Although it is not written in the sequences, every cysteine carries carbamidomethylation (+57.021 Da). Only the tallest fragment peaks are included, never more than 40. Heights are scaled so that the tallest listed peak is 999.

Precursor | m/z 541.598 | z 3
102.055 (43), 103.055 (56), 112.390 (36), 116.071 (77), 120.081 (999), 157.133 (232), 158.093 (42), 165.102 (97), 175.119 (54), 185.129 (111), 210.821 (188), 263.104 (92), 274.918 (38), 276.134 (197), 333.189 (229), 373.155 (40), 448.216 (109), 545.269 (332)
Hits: {"AIFQLEGGFDPDTGR": "90%"}
Modified residues: none
Calculated monoisotopic mass: 1621.7736 Da
Intensity explained: 82%
Backbone bonds with an ion: 5 of 14
Neutral mass: 1621.772 Da
Residues whose order the peaks leave open: A1-I2, F3-D10, T13-G14
Ions assigned: 102.055 -> immonium E | 120.081 -> immonium F | 157.133 -> a2+ | 158.093 -> y1-NH3+ | 175.119 -> y1+ | 185.129 -> b2+ | 263.104 -> internal FD | 276.134 -> internal FQ | 333.189 -> y3+ | 448.216 -> y4+ | 545.269 -> y5+

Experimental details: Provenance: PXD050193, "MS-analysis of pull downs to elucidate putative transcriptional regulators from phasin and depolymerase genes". Material from Cupriavidus necator H16 was analysed. Conditions of this sample: strain: Re2058/pCB113 (derived from H16); material: promoter pull-down eluate from crude protein extract; medium: mineral salts medium with canola oil and urea; treatment: promoter DNA pull-down. The digestion used trypsin. MS instrument: Q Exactive HF. Where isotope peaks gave a fragment's charge, it was converted to its singly charged m/z.